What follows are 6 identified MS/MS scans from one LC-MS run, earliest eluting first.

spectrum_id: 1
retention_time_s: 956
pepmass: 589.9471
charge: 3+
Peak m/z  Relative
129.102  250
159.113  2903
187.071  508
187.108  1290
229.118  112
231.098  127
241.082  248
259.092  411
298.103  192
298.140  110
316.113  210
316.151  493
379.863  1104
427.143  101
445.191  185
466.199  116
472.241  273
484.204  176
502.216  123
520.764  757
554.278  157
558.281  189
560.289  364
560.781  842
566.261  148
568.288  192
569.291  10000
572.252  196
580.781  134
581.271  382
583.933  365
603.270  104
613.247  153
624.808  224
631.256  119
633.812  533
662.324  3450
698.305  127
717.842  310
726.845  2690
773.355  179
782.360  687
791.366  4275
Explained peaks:
472.241	y_9++
520.764	y_10++
569.291	y_11++
633.812	y_12++
662.324	y_13++
726.845	y_14++
791.366	y_15++
187.108	b_2+
316.151	b_3+
445.191	b_4+
502.216	b_5+
631.256	b_6+
560.289	y_11-H2O++
560.781	y_11-NH3++
624.808	y_12-H2O++
717.842	y_14-H2O++
782.360	y_15-H2O++
298.140	b_3-H2O+
484.204	b_5-H2O+
613.247	b_6-H2O+
159.113	a_2+
187.071	EG internal
229.118	VE internal
231.098	EE-CO internal
241.082	EE-H2O internal
259.092	EE internal
298.103	EEG-H2O internal
316.113	EEG internal
566.261	PPGQGE internal
Match: SVEEGEPPGQGEGPRSR
Est. probability: 0.90
Next best: none in contention
Formula: C71H114N24O29
Mass error: +0.6 ppm
Backbone bonds with an ion: 7 of 16

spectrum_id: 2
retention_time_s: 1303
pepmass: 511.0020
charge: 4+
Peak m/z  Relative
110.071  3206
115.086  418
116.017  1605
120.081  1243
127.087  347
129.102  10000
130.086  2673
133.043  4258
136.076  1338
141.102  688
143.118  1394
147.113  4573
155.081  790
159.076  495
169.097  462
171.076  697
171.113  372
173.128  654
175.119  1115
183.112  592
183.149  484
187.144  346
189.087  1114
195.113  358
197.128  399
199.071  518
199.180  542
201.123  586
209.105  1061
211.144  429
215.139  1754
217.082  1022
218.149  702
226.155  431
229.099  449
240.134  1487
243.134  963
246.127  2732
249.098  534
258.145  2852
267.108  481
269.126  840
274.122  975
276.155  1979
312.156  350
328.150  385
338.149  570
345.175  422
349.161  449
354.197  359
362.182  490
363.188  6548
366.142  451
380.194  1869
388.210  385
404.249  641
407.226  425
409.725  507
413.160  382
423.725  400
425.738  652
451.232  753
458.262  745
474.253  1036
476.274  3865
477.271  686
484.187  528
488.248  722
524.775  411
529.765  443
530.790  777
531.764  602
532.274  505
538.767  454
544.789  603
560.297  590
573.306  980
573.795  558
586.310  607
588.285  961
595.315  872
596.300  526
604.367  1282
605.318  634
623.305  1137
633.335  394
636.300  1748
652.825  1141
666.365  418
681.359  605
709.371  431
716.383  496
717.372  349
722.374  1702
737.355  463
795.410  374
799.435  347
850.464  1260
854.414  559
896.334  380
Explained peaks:
147.113	y_1+
276.155	y_2+
363.188	y_3+
476.274	y_4+
636.300	y_5+
737.355	y_6+
243.134	b_2+
380.194	b_3+
451.232	b_4+
588.285	b_5+
716.383	b_6+
488.248	b_8++
544.789	b_9++
595.315	b_10++
652.825	b_11++
129.102	y_1-H2O+
130.086	y_1-NH3+
258.145	y_2-H2O+
345.175	y_3-H2O+
458.262	y_4-H2O+
362.182	b_3-H2O+
586.310	b_10-H2O++
215.139	a_2+
560.297	a_5+
338.149	EHA internal
110.071	imm(H)
133.043	imm(C(cam))
Match: LEHAHKVC[+57.0215]LTDTC[+57.0215]ISEK
Est. probability: 0.99
Next best: none in contention
Formula: C85H141N25O29S2
Mass error: +1.0 ppm
Backbone bonds with an ion: 14 of 16

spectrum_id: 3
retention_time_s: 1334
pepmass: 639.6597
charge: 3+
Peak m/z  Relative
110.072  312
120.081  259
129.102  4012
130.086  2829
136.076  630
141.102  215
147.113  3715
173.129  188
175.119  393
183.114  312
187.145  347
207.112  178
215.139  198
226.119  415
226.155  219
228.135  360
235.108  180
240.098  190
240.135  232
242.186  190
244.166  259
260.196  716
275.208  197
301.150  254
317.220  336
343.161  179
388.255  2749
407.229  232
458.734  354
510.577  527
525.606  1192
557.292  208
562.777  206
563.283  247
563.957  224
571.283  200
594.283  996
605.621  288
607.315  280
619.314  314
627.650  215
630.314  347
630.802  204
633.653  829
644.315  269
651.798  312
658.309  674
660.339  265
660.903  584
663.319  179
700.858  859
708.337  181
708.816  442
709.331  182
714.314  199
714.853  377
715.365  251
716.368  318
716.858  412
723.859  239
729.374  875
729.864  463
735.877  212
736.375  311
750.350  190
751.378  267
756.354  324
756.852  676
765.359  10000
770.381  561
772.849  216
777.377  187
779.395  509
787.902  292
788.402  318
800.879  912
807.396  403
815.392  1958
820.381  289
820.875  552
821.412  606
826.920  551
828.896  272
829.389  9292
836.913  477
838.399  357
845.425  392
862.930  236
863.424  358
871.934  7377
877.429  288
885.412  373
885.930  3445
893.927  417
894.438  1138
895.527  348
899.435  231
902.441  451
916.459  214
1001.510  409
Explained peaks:
147.113	y_1+
260.196	y_2+
317.220	y_3+
388.255	y_4+
663.319	y_6+
1001.510	y_9+
787.902	y_14++
525.606	y_14+++
845.425	y_15++
902.441	y_16++
228.135	b_2+
343.161	b_3+
916.459	b_8+
458.734	b_8++
571.283	b_10++
765.359	b_13++
800.879	b_14++
829.389	b_15++
885.930	b_16++
129.102	y_1-H2O+
130.086	y_1-NH3+
242.186	y_2-H2O+
735.877	y_13-NH3++
779.395	y_14-NH3++
836.913	y_15-NH3++
893.927	y_16-NH3++
899.435	b_8-NH3+
562.777	b_10-NH3++
619.314	b_11-NH3++
756.354	b_13-H2O++
756.852	b_13-NH3++
820.381	b_15-H2O++
820.875	b_15-NH3++
633.653	p-H2O+++
226.119	PQ internal
563.283	b_10-NH3++ isotope
736.375	y_13-NH3++ isotope
788.402	y_14++ isotope
Match: LNDSSSRRPQLC[+57.0215]DAGLK
Est. probability: 0.99
Next best: none in contention
Formula: C77H133N27O28S
Mass error: +2.0 ppm
Backbone bonds with an ion: 10 of 16

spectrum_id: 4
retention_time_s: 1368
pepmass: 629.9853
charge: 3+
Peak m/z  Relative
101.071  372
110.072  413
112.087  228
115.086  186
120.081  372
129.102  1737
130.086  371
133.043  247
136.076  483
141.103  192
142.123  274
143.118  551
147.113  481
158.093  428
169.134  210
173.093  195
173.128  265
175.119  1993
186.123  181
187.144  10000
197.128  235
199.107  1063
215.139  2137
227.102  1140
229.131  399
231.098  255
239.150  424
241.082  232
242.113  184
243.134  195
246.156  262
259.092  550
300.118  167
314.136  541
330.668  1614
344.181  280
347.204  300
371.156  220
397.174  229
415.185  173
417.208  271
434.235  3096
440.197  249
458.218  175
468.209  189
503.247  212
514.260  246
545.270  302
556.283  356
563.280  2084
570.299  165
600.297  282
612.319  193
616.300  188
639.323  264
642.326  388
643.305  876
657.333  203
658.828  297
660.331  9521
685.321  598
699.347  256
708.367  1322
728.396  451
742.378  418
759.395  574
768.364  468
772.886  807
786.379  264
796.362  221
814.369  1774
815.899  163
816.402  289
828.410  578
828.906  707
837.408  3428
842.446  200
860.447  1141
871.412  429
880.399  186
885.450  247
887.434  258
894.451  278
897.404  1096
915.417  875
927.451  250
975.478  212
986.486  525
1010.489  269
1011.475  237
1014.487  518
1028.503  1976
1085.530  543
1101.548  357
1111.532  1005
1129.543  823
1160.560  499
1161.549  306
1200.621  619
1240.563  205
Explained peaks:
175.119	y_1+
246.156	y_2+
347.204	y_3+
434.235	y_4+
563.280	y_5+
660.331	y_6+
330.668	y_6++
759.395	y_7+
860.447	y_8+
975.478	y_9+
1160.560	y_11+
658.828	y_12++
708.367	y_13++
772.886	y_14++
837.408	y_15++
215.139	b_2+
344.181	b_3+
728.396	b_6+
1028.503	b_9+
1129.543	b_10+
158.093	y_1-NH3+
229.131	y_2-NH3+
417.208	y_4-NH3+
545.270	y_5-H2O+
642.326	y_6-H2O+
643.305	y_6-NH3+
742.378	y_7-NH3+
842.446	y_8-H2O+
1085.530	y_10-H2O+
828.410	y_15-H2O++
828.906	y_15-NH3++
197.128	b_2-H2O+
1010.489	b_9-H2O+
1011.475	b_9-NH3+
1111.532	b_10-H2O+
187.144	a_2+
1101.548	a_10+
173.093	TA internal
199.107	PE-CO internal
227.102	PE internal
231.098	EE-CO internal
241.082	EE-H2O internal
243.134	LE internal
259.092	EE internal
314.136	PES internal
415.185	PEST internal
514.260	EEVR internal
101.071	imm(Q)
112.087	imm(R-NH3)
Match: TLEEVRGQDTVPESTAR
Est. probability: 0.99
Next best: none in contention
Formula: C77H130N24O31
Mass error: +0.4 ppm
Backbone bonds with an ion: 14 of 16

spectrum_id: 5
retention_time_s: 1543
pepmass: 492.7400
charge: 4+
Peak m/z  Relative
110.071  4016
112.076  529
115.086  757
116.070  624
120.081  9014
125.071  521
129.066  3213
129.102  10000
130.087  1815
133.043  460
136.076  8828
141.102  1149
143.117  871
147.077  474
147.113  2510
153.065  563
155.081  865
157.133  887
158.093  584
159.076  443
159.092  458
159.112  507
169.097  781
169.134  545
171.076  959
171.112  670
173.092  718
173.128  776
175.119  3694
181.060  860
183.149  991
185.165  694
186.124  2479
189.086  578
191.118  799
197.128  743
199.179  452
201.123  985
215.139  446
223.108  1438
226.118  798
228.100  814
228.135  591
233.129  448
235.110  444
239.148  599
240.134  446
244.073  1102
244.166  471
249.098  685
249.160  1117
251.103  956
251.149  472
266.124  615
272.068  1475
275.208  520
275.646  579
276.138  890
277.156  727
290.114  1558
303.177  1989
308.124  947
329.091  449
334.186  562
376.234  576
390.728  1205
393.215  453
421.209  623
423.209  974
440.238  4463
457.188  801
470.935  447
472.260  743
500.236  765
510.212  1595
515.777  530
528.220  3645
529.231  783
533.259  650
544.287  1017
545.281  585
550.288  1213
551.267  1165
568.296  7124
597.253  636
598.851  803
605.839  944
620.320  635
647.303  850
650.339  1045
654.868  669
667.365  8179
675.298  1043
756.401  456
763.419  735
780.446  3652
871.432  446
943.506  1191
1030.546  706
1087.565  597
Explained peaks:
175.119	y_1+
303.177	y_2+
440.238	y_3+
568.296	y_4+
667.365	y_5+
334.186	y_5++
780.446	y_6+
390.728	y_6++
943.506	y_7+
472.260	y_7++
1030.546	y_8+
515.777	y_8++
1087.565	y_9+
544.287	y_9++
158.093	y_1-NH3+
423.209	y_3-NH3+
550.288	y_4-H2O+
551.267	y_4-NH3+
276.138	y_4-NH3++
650.339	y_5-NH3+
763.419	y_6-NH3+
272.068	b_2-H2O+
329.091	b_3-H2O+
457.188	b_4-H2O+
528.220	b_5-H2O+
675.298	b_6-H2O+
159.076	TG internal
171.076	ST-H2O internal
186.124	GK internal
189.086	ST internal
223.108	SY-CO internal
228.135	VQ internal
235.110	FS internal
249.160	YL-CO internal
251.103	SY internal
266.124	QH internal
277.156	YL internal
290.114	GSY-H2O internal
308.124	GSY internal
421.209	GSYL internal
110.071	imm(H)
120.081	imm(F)
133.043	imm(C(cam))
136.076	imm(Y)
Match: EC[+57.0215]GKAFSTGSYLVQHQR
Est. probability: 0.99
Next best: none in contention
Formula: C84H130N26O27S
Mass error: -0.5 ppm
Backbone bonds with an ion: 9 of 16

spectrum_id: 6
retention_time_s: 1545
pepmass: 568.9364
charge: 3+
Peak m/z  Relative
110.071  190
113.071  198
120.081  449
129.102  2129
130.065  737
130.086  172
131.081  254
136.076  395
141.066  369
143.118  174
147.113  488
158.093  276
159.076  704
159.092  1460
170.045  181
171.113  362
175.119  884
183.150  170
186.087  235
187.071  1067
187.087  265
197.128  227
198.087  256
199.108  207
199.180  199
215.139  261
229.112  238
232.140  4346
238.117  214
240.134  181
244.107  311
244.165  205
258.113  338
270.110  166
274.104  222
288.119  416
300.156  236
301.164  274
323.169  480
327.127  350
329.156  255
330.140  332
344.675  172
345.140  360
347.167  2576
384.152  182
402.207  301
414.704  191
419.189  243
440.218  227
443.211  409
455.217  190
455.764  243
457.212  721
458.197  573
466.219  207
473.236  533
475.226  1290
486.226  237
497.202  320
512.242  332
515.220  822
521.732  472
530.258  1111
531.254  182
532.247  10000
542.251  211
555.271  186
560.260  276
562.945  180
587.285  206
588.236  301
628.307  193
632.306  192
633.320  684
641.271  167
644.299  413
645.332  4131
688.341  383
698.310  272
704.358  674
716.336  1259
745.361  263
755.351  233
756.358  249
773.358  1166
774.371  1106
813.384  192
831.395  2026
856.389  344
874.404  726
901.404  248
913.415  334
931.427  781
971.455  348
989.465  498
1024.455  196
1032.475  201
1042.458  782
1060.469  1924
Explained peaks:
175.119	y_1+
232.140	y_2+
347.167	y_3+
475.226	y_4+
238.117	y_4++
532.247	y_5+
645.332	y_6+
323.169	y_6++
774.371	y_7+
831.395	y_8+
989.465	y_10+
473.236	b_5+
530.258	b_6+
716.336	b_7+
773.358	b_8+
874.404	b_9+
931.427	b_10+
466.219	b_10++
1060.469	b_11+
587.285	b_12++
158.093	y_1-NH3+
329.156	y_3-H2O+
330.140	y_3-NH3+
457.212	y_4-H2O+
458.197	y_4-NH3+
229.112	y_4-H2O++
515.220	y_5-NH3+
258.113	y_5-NH3++
628.307	y_6-NH3+
756.358	y_7-H2O+
813.384	y_8-H2O+
971.455	y_10-H2O+
486.226	y_10-H2O++
199.108	b_2-NH3+
512.242	b_6-H2O+
755.351	b_8-H2O+
856.389	b_9-H2O+
913.415	b_10-H2O+
1042.458	b_11-H2O+
521.732	b_11-H2O++
688.341	a_7+
745.361	a_8+
1032.475	a_11+
131.081	GT-CO internal
141.066	GT-H2O internal
143.118	LG-CO internal
159.076	GT internal
171.113	LG internal
186.087	GQ internal
187.071	GE internal
244.107	GW internal
270.110	TGE-H2O internal
274.104	SGE internal
288.119	TGE internal
300.156	GEL internal
345.140	SGEA internal
159.092	imm(W)
Match: KSGEAGWGTGELGQDGR
Est. probability: 0.99
Next best: none in contention
Formula: C70H109N23O27
Mass error: +0.6 ppm
Backbone bonds with an ion: 12 of 16

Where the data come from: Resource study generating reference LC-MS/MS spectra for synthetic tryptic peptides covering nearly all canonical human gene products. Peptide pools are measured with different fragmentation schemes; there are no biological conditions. Sample details: run type: standard. Precursors were fragmented using HCD. No biological sample was used; the peptides were synthesised.